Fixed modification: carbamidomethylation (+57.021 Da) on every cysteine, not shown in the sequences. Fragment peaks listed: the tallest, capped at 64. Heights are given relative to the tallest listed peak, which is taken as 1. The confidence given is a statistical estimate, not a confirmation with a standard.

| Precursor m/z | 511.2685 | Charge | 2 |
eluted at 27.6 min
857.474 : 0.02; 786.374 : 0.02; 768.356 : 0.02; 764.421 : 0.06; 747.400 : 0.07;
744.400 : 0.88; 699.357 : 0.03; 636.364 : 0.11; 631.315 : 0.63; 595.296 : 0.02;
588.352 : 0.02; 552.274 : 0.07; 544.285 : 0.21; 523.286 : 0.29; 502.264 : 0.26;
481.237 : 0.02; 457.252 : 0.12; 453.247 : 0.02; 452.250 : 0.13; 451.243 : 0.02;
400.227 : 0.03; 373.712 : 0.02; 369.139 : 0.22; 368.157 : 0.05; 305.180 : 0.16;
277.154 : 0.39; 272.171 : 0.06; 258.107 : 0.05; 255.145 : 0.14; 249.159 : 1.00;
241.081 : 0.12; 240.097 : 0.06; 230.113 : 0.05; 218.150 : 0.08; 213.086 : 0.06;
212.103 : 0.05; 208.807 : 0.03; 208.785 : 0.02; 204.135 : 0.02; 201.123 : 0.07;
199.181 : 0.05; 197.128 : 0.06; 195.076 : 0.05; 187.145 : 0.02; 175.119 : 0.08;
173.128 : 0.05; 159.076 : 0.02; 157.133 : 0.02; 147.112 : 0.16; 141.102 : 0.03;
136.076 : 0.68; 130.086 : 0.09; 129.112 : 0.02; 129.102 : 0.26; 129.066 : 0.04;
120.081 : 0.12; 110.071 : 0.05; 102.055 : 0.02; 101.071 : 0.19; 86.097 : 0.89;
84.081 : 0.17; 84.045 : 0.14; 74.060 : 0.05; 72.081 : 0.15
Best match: QEQIAFSAK, very high
Modified residues: none
Chemical formula: C45H72N12O15
Calculated monoisotopic mass: 1020.5240 Da
Matched intensity: 43%
Bond coverage: 7 of 8
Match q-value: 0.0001
Precursor neutral mass: 1020.522 Da
Peak labels: Imm-L/I 86.097; y5 523.286; y1-18 129.102; p-18^2+ 502.264; b3-17 369.139; a1 101.071; Imm-K-17 84.081; y1 147.112; y3 305.180; Imm-E-18 84.045; y4 452.250; Imm-F 120.081; b2-17 241.081; y6 636.364; y1-17 130.086; y2 218.150; y2-17 201.123; b5-18 552.274; y7-17 747.400; b2-18 240.097; y7 764.421; b3-18 368.157; b2 258.107; a2 230.113; Imm-E 102.055; b4-18 481.237; b7-18 786.374; y7-18^2+ 373.712

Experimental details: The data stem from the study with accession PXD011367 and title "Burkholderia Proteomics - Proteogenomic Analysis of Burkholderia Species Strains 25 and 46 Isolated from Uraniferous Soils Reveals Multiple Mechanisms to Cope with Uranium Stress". Taxon: Burkholderia sp. H5.7(2011). Experimental condition: strain: SRS-46; genome: SAMN08567954; material: cells; treatment: uranyl nitrate; dose: 1000 µM uranium; time: 1 day; medium: 4 M medium with 0.04% yeast extract. Enzymatic digestion was performed using trypsin. The spectra were recorded on Q Exactive.